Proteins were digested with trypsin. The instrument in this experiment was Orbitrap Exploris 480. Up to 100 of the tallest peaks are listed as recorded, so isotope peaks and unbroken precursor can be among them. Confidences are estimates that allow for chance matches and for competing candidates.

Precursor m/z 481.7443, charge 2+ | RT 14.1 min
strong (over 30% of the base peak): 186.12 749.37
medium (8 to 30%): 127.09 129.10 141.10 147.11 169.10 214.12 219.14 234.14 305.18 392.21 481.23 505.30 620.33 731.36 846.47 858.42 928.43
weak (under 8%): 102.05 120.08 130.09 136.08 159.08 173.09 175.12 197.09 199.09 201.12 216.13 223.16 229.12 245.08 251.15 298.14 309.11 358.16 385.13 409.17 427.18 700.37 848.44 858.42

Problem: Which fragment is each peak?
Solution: 186.12 a2, 749.37 y7, 620.33 y6, 731.36 y7-H2O, 392.21 y4, 505.30 y5, 214.12 b2, 234.14 y2, 129.10 y1-H2O, 305.18 y3, 147.11 y1, 130.09 y1-NH3, 102.05 immonium E, 848.44 y8, 201.12 LS internal, 245.08 ED internal, 216.13 y2-H2O, 197.09 b2-NH3, 358.16 EDL internal, 229.12 VE internal

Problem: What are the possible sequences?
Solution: NVEDLSASK [99%]

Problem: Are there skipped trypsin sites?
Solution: No.

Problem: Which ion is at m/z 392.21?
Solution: The peak at m/z 392.21 comes from y4, that is, the last 4 residues (SASK), charge 1+.